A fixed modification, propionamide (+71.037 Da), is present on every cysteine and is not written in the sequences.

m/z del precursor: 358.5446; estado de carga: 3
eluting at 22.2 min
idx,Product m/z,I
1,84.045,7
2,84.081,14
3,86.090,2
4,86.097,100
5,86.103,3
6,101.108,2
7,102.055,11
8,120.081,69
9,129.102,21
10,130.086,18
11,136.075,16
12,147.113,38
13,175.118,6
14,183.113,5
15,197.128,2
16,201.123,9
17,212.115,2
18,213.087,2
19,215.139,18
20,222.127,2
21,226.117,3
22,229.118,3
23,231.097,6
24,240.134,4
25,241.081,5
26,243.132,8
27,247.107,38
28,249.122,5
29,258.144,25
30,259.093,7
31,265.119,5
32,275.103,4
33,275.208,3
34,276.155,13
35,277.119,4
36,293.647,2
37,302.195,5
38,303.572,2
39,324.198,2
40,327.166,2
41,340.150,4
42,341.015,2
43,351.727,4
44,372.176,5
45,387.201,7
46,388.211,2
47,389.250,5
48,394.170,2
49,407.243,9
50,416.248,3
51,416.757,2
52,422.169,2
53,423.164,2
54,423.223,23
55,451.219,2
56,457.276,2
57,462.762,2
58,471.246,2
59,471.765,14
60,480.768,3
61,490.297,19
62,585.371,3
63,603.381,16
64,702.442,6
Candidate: LEEVLTNKK (firm, 99%)
Modifications: none
Chemical formula: C47H84N12O16
Calculated monoisotopic mass: 1072.6128 Da
Share of listed intensity explained: 58%
Bond coverage: 8 of 8
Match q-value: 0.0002
Order not fixed by the main ion series: none
Annotation:
84.05: imm. E-H2O
84.08: imm. K-NH3
86.10: imm. L/I
101.11: imm. K
102.06: imm. E
129.10: y1-H2O
130.09: y1-NH3
147.11: y1
201.12: internal-EV-CO
215.14: a2
229.12: internal-EV
231.10: internal-EE-CO
241.08: internal-EE-H2O
243.13: b2
259.09: internal-EE
275.21: y2
302.20: y5(2+)
351.73: y6(2+)
372.18: b3
389.25: y3
407.24: y7-H2O(2+)
416.25: y7(2+)
457.28: internal-LTNK
471.25: b4
471.77: y8-H2O(2+)
480.77: y8(2+)
490.30: y4
585.37: y5-H2O
603.38: y5
702.44: y6

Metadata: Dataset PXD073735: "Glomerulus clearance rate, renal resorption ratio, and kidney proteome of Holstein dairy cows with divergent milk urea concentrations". Sample from Bos taurus. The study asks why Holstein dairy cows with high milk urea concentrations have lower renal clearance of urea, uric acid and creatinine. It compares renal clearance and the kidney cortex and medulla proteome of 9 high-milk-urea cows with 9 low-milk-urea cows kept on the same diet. Sample conditions: strain: German Holstein; material: kidney cortex and medulla; medium: total mixed ration, 15% crude protein. For digestion, trypsin was used. Acquired on Q Exactive HF.